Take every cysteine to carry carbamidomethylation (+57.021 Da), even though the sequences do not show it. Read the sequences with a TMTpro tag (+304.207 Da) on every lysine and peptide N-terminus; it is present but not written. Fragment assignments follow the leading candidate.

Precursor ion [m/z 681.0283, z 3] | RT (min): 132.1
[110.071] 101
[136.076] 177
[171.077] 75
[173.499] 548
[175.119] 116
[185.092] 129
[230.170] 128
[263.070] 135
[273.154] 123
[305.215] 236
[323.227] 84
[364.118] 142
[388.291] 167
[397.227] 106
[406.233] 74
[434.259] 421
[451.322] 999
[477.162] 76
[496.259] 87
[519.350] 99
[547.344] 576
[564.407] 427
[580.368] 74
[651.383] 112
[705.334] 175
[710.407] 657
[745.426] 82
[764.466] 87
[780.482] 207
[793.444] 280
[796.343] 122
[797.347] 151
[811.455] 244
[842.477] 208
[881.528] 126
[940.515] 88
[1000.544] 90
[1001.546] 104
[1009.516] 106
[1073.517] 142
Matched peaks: 451.322 = y1 | 564.407 = y2 | 780.482 = y4 | 881.528 = y5 | 434.259 = b1 | 547.344 = b2 | 710.407 = b3 | 811.455 = b4 | 1073.517 = b6 | 793.444 = b4-H2O | 1009.516 = b6-CH4SO | 519.350 = a2 | 263.070 = internal-M[Oxidation]D | 364.118 = internal-TM[Oxidation]D | 136.076 = imm Y | 305.215 = whole tag
Suggested sequence: EIYTM[Oxidation]DSTTDIK
Probability: 0.99
Alternatives: none found
Modified residues: oxidation on M5
Elemental formula: C76[13C]14H147N15[15N]4O31S
Monoisotopic mass: 2040.0582 Da
Precursor error: +2.4 ppm
Backbone bonds with an ion: 9 of 11
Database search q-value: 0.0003
Protein's organism: Mus musculus
Precursor neutral mass: 2040.063 Da
Stretches of unproven order: M5-D6, T9-D10

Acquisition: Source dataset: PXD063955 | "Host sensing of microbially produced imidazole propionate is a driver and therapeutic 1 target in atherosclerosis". In terms of species, the sample is from Mus musculus. The protease used was trypsin. Peptides were fragmented with HCD and the spectra were recorded on Orbitrap Fusion.